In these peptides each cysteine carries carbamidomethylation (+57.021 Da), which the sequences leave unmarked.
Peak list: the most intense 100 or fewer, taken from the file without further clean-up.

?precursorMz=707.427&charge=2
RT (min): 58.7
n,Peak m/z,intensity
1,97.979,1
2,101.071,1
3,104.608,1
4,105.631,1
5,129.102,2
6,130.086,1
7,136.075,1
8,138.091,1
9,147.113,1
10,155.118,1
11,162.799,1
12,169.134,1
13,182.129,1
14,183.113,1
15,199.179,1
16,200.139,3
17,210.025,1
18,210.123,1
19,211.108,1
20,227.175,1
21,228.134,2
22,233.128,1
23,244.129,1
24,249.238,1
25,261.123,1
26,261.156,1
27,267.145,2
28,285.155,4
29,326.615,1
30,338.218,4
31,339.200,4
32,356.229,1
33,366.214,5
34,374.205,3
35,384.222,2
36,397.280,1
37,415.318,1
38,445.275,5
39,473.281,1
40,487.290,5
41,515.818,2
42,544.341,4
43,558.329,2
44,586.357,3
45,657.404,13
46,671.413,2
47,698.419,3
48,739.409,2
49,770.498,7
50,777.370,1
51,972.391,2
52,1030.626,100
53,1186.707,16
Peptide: QVGVPYLLVALNK
Certainty: strong, 90%
Species: Clavibacter nebraskensis | Measured neutral mass: 1412.839 Da
Fragment annotation: 101.071: a1, 129.102: y1-H2O, 130.086: y1-NH3, 136.075: imm(Y), 147.113: y1, 199.179: internal-LL-CO, 200.139: a2, 210.123: b2-H2O, 211.108: b2-NH3, 227.175: internal-LL, 228.134: b2, 233.128: internal-PY-CO, 244.129: y2-NH3, 261.123: internal-PY, 261.156: y2, 267.145: b3-H2O, 285.155: b3, 356.229: y3-H2O, 366.214: b4-H2O, 374.205: internal-PYL, 384.222: b4, 397.280: internal-LLVA, 445.275: y4, 487.290: internal-PYLL, 515.818: y9++, 544.341: y5, 586.357: internal-PYLLV, 698.419: precursor-H2O++, 739.409: b7-H2O, 1030.626: y9, 1186.707: y11

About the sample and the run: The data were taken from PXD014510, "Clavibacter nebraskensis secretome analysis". Sample: Clavibacter nebraskensis NCPPB 2581. Secretomes of a highly aggressive and a weakly aggressive Clavibacter nebraskensis strain were compared after growth in host (corn) and non-host (tomato) xylem sap. The design crosses two strains with two xylem sap media, with biological replicates, analysed by bottom-up proteomics. Sample details: material: bacterial secretome; strain: DOAB232 (weakly aggressive); medium: tomato xylem sap (non-host). Digestion protease: trypsin. Which instrument? Q Exactive.